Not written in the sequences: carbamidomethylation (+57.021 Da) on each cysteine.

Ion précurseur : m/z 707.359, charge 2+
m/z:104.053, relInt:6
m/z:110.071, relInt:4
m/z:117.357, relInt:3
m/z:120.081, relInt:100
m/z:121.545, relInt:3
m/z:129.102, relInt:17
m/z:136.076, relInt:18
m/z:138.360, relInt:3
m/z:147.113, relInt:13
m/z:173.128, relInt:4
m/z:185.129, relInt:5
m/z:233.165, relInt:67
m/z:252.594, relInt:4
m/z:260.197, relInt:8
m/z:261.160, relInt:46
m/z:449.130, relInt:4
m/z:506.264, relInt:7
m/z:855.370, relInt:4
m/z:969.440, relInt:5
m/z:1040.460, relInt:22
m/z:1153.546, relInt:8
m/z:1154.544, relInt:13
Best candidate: FLLANFSDMDLK
Probability: 99%
Runners-up: none
Chemical formula: C65H100N14O19S
Monoisotopic mass: 1412.7010 Da
Bonds covered: 7 of 11
Source protein: Isoleucine--tRNA ligase (ileS, P56456)
Precursor neutral mass: 1412.703 Da
Residues the ladder does not order: F1-L2, F6-D8, M9-D10
Labelled peaks: 147.113 (y1) | 260.197 (y2) | 506.264 (y4) | 855.370 (y7) | 969.440 (y8) | 1040.460 (y9) | 1153.546 (y10) | 261.160 (b2) | 1154.544 (b10) | 129.102 (y1-H2O) | 233.165 (a2) | 185.129 (int LA) | 449.130 (int SDMD) | 104.053 (imm M) | 120.081 (imm F)

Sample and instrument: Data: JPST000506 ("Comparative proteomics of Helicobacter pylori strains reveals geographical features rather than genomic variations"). The protein sample was treated with trypsin for digestion.